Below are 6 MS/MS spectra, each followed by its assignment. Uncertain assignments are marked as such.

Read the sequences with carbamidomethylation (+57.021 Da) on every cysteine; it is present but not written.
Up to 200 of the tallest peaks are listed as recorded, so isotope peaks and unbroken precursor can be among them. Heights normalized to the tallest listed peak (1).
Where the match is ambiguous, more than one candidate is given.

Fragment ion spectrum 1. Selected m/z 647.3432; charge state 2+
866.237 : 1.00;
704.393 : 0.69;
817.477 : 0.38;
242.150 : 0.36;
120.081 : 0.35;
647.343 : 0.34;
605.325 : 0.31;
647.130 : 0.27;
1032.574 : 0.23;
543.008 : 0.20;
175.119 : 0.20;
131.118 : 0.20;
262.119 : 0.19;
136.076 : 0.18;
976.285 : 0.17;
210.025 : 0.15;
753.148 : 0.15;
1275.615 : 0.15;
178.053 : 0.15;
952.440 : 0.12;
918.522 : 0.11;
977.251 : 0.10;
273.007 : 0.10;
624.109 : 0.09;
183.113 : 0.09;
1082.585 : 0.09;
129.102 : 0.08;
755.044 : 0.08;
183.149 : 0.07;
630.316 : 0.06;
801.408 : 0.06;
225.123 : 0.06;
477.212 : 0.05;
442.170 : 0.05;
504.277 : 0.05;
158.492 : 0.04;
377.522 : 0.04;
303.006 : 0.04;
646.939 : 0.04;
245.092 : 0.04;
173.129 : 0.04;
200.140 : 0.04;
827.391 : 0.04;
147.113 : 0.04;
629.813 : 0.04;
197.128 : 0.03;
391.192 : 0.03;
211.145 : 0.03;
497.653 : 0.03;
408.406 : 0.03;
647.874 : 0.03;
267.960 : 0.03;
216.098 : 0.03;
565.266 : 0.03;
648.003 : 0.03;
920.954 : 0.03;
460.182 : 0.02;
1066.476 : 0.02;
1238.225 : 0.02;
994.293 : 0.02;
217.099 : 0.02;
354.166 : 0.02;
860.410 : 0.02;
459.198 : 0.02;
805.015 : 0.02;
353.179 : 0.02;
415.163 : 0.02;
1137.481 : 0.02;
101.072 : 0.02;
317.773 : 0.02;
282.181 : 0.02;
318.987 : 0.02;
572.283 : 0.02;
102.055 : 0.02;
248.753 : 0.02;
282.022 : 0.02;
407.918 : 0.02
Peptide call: FNNTIVTITDR
Estimated probability: 0.99
Alternatives: none close
Formula: C56H92N16O19
Observed mass: 1292.672 Da
Specificity: one end was not made by the enzyme
Interpreted peaks:
ion	m/z
Imm-F	120.081
y1	175.119
b2-NH3	245.092
b2	262.119
y3	391.192
b4-H2O	459.198
b4-NH3	460.182
b4	477.212
y4	504.277
b5-H2O	572.283
y5	605.325
prec^2+	647.343
y6	704.393
y7	817.477
y8	918.522
y9	1032.574

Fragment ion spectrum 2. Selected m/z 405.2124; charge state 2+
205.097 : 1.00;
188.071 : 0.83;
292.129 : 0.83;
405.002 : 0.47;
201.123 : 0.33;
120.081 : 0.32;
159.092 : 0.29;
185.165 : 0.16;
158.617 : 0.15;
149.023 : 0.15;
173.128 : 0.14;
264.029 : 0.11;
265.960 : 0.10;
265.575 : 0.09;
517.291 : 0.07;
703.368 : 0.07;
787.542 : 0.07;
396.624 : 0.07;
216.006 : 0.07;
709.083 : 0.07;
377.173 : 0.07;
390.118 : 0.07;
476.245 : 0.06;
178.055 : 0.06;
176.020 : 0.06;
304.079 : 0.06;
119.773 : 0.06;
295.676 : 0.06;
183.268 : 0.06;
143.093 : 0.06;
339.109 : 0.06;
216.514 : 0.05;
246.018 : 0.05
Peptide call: not identified
Observed mass: 808.410 Da

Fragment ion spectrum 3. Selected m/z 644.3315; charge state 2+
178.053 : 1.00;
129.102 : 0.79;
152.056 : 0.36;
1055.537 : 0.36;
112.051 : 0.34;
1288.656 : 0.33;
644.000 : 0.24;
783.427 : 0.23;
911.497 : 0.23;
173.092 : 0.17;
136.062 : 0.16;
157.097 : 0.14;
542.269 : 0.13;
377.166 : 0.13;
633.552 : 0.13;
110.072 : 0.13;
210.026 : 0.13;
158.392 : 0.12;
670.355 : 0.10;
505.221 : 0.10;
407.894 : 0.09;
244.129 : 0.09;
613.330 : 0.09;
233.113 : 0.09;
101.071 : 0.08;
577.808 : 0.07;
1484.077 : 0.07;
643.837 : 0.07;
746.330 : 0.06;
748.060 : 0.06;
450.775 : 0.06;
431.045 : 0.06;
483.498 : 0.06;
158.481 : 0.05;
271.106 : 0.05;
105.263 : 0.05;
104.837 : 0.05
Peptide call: GLKAGDQIQSGVD
Estimated probability: 0.80
Alternatives: none close
Observed mass: 1286.648 Da
Interpreted peaks:
ion	m/z
Imm-Q	101.071
y2	233.113
internal SGV	244.129
y4	377.166
y5	505.221
b12^2+	577.808
b7	670.355
b8	783.427
b9	911.497
b11	1055.537

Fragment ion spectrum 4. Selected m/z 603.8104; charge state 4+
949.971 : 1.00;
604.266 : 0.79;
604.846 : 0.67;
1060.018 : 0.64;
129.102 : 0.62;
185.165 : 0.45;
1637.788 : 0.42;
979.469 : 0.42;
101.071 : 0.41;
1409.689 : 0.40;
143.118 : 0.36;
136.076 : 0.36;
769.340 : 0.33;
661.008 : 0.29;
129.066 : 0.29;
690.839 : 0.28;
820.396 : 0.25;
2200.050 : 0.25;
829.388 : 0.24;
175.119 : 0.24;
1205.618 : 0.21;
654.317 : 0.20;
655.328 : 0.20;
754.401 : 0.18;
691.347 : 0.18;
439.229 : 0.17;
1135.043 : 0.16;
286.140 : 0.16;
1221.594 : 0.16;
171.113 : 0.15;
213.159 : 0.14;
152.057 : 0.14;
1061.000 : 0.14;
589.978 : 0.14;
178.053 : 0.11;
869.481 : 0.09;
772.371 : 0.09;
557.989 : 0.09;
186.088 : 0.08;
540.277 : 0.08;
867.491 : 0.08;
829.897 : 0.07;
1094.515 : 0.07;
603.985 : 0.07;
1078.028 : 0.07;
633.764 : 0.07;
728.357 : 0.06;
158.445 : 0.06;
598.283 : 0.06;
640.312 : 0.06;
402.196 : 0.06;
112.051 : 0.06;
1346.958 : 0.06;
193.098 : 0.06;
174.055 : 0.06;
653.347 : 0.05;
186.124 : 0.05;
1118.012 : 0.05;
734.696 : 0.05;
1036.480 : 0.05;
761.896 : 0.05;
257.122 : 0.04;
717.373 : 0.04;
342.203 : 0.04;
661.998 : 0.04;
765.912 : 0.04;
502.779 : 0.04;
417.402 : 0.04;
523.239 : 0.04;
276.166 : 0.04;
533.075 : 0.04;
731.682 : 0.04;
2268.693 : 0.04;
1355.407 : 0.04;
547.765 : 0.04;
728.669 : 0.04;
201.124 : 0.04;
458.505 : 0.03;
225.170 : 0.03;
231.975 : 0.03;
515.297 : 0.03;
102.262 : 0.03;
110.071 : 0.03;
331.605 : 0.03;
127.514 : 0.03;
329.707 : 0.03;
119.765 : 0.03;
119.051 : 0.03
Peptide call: LVKPW[Dioxidation]VGGYTGKDPLDNTYTR
Estimated probability: 0.85
Alternatives: none close
Formula: C109H166N28O34
Observed mass: 2411.212 Da
Interpreted peaks:
ion	m/z
Imm-Y	136.076
y1	175.119
a2	185.165
b2	213.159
y2	276.166
internal TGKD	402.196
y3	439.229
y4-NH3	523.239
y4	540.277
y9^2+	547.765
y11^2+	640.312
y5	654.317
y12^2+	690.839
b13^2+	717.373
b14^2+	765.912
y6	769.340
y13^2+	772.371
y15-H2O^2+	820.396
y15^2+	829.388
y15^2+ iso1	829.897
b8	869.481
y8	979.469
y18^2+	1036.480
b19-H2O^2+	1060.018
y9	1094.515
y19	2200.050

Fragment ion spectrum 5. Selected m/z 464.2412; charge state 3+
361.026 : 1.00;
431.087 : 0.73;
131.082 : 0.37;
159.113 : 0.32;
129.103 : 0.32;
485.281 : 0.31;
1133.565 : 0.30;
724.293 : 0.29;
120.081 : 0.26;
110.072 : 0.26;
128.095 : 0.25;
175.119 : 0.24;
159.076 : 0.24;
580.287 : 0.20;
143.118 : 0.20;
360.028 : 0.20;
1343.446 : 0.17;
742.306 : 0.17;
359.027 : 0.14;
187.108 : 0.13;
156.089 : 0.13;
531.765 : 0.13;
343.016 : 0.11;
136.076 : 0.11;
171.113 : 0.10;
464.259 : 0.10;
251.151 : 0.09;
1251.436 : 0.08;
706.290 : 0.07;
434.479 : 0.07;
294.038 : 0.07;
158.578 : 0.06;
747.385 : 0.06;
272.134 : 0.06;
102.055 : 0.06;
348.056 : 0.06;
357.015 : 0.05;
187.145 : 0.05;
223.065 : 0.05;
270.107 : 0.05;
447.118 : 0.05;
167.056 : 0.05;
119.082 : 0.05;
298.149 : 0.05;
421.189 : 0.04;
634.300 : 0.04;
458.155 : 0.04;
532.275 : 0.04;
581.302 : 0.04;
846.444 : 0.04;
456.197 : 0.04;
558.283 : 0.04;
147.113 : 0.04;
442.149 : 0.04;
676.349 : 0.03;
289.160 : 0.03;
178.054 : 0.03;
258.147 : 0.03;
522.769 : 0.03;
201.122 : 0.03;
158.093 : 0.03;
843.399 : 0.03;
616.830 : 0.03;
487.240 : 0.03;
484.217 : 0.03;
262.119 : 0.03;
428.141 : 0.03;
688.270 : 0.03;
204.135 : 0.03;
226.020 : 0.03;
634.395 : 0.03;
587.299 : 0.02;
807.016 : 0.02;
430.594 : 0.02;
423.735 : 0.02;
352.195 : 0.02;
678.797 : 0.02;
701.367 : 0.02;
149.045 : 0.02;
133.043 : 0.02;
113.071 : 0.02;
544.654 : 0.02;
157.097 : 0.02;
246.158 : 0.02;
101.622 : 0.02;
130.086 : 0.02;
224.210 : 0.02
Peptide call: SAVASEVAHQLHAA
Estimated probability: 0.75
Alternatives: none close
Observed mass: 1389.702 Da
Interpreted peaks:
ion	m/z
Imm-E	102.055
Imm-H	110.072
a2	131.082
b2	159.076
b3	258.147
y3	298.149
y8^2+	423.735
y10-H2O^2+	522.769
y10^2+	531.765
y11-H2O^2+	558.283
y12^2+	616.830
y6	676.349
y7	747.385
y8	846.444
y11	1133.565

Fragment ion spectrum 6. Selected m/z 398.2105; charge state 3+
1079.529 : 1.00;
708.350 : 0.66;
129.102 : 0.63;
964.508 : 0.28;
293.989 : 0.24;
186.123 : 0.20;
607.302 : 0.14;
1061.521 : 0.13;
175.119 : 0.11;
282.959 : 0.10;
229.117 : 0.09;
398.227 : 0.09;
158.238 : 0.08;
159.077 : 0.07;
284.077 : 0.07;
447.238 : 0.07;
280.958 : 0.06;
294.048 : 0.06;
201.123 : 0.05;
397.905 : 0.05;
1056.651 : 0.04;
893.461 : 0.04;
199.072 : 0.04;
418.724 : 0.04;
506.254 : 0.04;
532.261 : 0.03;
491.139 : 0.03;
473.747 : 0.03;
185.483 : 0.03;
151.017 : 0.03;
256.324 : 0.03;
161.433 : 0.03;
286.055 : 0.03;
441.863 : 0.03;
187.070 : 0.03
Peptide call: IDAGKTTTTER
Estimated probability: 0.99
Alternatives: none close
Formula: C48H85N15O20
Observed mass: 1191.610 Da
Specificity: one end was not made by the enzyme
Interpreted peaks:
ion	m/z
internal DA-CO	159.077
y1	175.119
internal GK	186.123
internal DA	187.070
a2	201.123
b2	229.117
y7^2+	418.724
y8^2+	447.238
y9-H2O^2+	473.747
y4	506.254
y5	607.302
y6	708.350
y8	893.461
y9	964.508
y10-H2O	1061.521
y10	1079.529

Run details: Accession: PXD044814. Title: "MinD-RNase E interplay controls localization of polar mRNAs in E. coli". The sample derives from Escherichia coli. Proteins were cut into peptides with trypsin. Note that the instrument was Q Exactive Plus. Fragment m/z values are singly charged equivalents where a charge could be assigned, and as recorded otherwise.